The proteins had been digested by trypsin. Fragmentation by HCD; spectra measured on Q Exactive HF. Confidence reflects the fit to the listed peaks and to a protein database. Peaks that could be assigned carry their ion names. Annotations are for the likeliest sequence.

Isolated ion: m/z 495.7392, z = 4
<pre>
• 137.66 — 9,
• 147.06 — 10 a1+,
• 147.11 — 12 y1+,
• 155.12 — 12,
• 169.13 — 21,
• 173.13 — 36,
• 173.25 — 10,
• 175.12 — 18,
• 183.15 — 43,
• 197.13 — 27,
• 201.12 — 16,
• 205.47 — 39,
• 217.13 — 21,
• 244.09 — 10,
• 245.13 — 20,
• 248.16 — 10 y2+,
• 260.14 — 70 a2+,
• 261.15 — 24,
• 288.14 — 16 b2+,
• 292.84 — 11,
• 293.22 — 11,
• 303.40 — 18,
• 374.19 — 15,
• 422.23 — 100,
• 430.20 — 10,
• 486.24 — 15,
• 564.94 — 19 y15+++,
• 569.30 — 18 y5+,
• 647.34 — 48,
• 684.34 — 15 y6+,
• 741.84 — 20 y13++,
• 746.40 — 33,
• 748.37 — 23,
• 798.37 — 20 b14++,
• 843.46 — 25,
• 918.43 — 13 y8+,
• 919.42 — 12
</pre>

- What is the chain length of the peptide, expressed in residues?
  Residue count: 17.

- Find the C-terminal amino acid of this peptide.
  Lysine, written K.

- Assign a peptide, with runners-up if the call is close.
  C[+71.0371]LPIESNPHSFDSPHTK (confidence 99%)

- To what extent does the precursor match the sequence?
  +3.5 ppm, based on a calculated m/z of 495.7375.